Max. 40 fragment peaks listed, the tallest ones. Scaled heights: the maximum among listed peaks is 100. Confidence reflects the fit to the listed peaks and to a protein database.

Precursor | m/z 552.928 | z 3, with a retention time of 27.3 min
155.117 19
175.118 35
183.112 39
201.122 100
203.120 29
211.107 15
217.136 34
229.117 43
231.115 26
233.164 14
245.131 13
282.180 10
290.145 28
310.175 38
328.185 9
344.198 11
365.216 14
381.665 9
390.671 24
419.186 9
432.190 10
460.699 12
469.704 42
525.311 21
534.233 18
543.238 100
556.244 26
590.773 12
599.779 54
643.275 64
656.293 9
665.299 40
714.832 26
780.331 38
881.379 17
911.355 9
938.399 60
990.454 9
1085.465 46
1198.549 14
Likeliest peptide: EVVMLFGTHSHEDR
Confidence: 0.99
PTMs: none
Calculated mass: 1655.7726 Da
Intensity explained: 88%
Bonds covered: 12 of 13
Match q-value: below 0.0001
Protein match: beta-lactamase (Fjoh_3485, A5FE61)
Protein positions: 88-101
Measured neutral mass: 1655.762 Da
Order taken from the database: E1-V2
Ion assignments: y_1 at 175.118, y_2 at 290.145, y_3 at 419.186, y_4 at 556.244, y_5 at 643.275, y_6 at 780.331, y_6^2 at 390.671, y_7 at 881.379, y_8 at 938.399, y_8^2 at 469.704, y_9 at 1085.465, y_9^2 at 543.238, y_10 at 1198.549, y_10^2 at 599.779, y_11^2 at 665.299, y_12^2 at 714.832, b_2 at 229.117, b_3 at 328.185, y_6-18^2 at 381.665, y_7-18^2 at 432.190, y_8-18^2 at 460.699, y_9-18^2 at 534.233, y_10-18^2 at 590.773, y_11-18^2 at 656.293, b_2-18 at 211.107, b_3-18 at 310.175, a_2 at 201.122, internal VM-28 at 203.120, internal ML-28 at 217.136, internal VM at 231.115, internal ML at 245.131, internal VML at 344.198

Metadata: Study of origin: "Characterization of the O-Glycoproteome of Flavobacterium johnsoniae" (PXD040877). The sample is from Flavobacterium johnsoniae UW101. Experimental condition: strain: UW101; material: soluble fraction; extract: SDS-PAGE gel bands, trypsin digest. Digestion of the proteins employed trypsin. Source instrument: Orbitrap Fusion Lumos.